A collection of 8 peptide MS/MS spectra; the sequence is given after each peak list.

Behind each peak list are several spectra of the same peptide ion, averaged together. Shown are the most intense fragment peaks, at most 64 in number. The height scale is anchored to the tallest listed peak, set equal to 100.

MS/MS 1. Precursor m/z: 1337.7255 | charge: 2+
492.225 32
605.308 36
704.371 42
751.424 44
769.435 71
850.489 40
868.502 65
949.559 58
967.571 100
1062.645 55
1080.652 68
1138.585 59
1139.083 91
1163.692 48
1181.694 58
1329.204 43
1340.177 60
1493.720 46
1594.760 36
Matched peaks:
492.225,y4
605.308,y5
704.371,y6
751.424,b8-18
769.435,b8
850.489,b9-18
868.502,b9
949.559,b10-18
967.571,b10
1062.645,b11-18
1080.652,b11
1138.585,y21^2+
1139.083,y21^2+ 13C
1163.692,b12-18
1181.694,b12
1329.204,parent-17^2+
1493.720,y13
1594.760,y14
Proposed peptide: LATIPSSVVVLTPETFDSIVLDETK (90%)
PTMs: none

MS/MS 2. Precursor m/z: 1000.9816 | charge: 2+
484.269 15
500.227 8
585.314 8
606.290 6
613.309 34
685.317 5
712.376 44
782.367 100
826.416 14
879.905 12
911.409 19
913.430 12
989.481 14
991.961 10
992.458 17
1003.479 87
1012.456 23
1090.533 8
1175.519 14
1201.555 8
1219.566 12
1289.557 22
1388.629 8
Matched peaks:
484.269,b4
500.227,internal EQLE
585.314,a5
606.290,internal PGNHSL
613.309,b5
685.317,y7
712.376,b6
782.367,y8
826.416,b7
879.905,y16^2+
911.409,y9
989.481,b8
991.961,parent-18^2+
992.458,parent-17^2+
1012.456,y10
1090.533,b9
1175.519,y11
1201.555,b10-18
1219.566,b10
1289.557,y12
1388.629,y13
Proposed peptide: IEQLEVNYTEPGNHSLSA (99%)
PTMs: none

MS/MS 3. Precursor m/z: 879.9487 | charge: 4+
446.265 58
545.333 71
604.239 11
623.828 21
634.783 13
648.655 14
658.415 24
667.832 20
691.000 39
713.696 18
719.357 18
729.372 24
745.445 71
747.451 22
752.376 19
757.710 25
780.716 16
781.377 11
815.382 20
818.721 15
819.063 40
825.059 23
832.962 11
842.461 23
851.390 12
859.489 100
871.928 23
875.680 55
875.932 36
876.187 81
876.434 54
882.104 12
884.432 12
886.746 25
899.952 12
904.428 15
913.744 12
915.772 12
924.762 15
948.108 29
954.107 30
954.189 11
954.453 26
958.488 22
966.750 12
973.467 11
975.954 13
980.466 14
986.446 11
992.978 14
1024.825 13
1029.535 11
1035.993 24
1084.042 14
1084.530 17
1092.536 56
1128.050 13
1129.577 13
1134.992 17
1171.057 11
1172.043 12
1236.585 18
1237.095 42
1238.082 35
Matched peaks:
446.265,y4
545.333,y5
623.828,y11^2+
658.415,y6
691.000,b19^3+
745.445,y7
757.710,b21^3+
842.461,y8-17
859.489,y8
875.680,parent-17^4+
875.932,parent-17^4+ 13C
876.187,parent-17^4+ 13C2
876.434,parent-17^4+ 13C3
886.746,b24^3+
924.762,b25^3+
1035.993,b19^2+
1092.536,b20^2+
1171.057,b22-17^2+
1236.585,b23^2+
1237.095,b23^2+ 13C
Proposed peptide: LEASNFHITQAQAHHIANSISSNWNSLVSALR (90%)
PTMs: none

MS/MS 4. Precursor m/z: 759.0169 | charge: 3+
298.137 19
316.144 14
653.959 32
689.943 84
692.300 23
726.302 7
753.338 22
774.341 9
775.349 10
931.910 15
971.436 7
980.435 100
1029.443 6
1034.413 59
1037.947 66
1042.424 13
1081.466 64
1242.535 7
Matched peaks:
298.137,b3-18
316.144,b3
653.959,y18^3+
692.300,y19^3+
753.338,parent-17^3+
774.341,y14^2+
931.910,y17^2+
971.436,y18-18^2+
980.435,y18^2+
1029.443,y19-17^2+
1037.947,y19^2+
1042.424,y9
1081.466,y20^2+
1242.535,y11
Proposed peptide: ISDPSDLPHATVSTNEDYGEK (90%)
PTMs: none

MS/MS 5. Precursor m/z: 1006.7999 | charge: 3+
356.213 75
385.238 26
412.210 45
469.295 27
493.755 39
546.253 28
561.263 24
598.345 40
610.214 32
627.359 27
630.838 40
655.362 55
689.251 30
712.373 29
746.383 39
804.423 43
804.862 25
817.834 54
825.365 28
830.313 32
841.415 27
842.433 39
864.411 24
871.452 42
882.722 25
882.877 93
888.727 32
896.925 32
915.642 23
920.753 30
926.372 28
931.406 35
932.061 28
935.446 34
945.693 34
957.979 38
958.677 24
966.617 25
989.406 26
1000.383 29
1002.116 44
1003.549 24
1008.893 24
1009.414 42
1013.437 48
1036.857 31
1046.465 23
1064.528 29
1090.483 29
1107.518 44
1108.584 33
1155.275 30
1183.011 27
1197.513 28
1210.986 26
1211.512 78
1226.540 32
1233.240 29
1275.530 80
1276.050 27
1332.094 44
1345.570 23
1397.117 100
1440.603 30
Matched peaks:
356.213,b3
469.295,b4
598.345,b5
627.359,a6
655.362,b6
712.373,b7
841.415,b8
896.925,b17^2+
931.406,y25^3+
989.406,y17^2+
1197.513,b22^2+
1210.986,y22^2+
1226.540,y10
1275.530,y23^2+
1276.050,y23^2+ 13C
1332.094,y24^2+
1440.603,y12
Proposed peptide: ILELEGGESLDVDAHDVFDHDSDLYSK (90%)
PTMs: none

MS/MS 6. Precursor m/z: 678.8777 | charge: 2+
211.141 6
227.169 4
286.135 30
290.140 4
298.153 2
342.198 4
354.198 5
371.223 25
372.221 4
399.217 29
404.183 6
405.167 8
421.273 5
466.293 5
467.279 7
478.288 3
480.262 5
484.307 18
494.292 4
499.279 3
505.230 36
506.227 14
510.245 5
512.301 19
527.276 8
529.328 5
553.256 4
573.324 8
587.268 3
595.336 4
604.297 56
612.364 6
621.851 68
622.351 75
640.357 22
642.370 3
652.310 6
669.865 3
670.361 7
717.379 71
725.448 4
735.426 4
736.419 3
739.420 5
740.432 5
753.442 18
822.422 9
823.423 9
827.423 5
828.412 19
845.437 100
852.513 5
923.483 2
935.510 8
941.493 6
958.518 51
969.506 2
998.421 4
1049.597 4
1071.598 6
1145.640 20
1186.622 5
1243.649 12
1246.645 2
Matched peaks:
227.169,internal LL
286.135,b3
290.140,y2
342.198,internal DLL
371.223,a4
372.221,a4 13C
399.217,b4
404.183,y3
484.307,a5
494.292,b5-18
505.230,y4
506.227,y4 13C
512.301,b5
587.268,y5-17
604.297,y5
612.364,a6
640.357,b6
669.865,parent-18^2+
670.361,parent-17^2+
717.379,y6
725.448,a7
735.426,b7-18
736.419,b7-17
753.442,b7
827.423,y7-18
828.412,y7-17
845.437,y7
852.513,b8
941.493,y8-17
958.518,y8
1071.598,y9
1186.622,y10
1243.649,y11
Proposed peptide: IGDLLQLVTNDR (99%)
PTMs: none; Protein match: DIBOA-glucoside dioxygenase BX6 (BX6, Q84TC2)

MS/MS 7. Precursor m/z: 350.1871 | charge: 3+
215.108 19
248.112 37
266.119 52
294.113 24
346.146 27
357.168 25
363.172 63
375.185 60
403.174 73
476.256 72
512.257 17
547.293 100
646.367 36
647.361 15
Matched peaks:
215.108,y2-17
248.112,b3-18
266.119,b3
346.146,y3-17
363.172,y3
375.185,a4
403.174,b4
476.256,y4
547.293,y5
646.367,y6
647.361,y6 13C
Proposed peptide: HGAHVALMGR (99%)
PTMs: none

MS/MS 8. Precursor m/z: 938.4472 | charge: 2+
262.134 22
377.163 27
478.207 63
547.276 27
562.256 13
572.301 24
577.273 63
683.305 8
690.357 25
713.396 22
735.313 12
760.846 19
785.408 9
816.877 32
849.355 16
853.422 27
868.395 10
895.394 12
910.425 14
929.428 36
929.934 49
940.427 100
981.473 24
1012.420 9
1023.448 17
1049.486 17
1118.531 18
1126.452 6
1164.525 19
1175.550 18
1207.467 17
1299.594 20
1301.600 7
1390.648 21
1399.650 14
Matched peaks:
262.134,y2
377.163,y3
478.207,y4
577.273,y5
683.305,b6-18
690.357,y6
816.877,y14^2+
853.422,y7
895.394,b8
929.428,parent-18^2+
929.934,parent-18^2+ 13C
981.473,y8
1023.448,b9
1118.531,y9
1175.550,y10
1299.594,b11
1390.648,y12
Proposed peptide: GWLESQGHQYIVTDDK (99%)
PTMs: none

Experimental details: The sample derives from Zea mays. Acquired with CID fragmentation.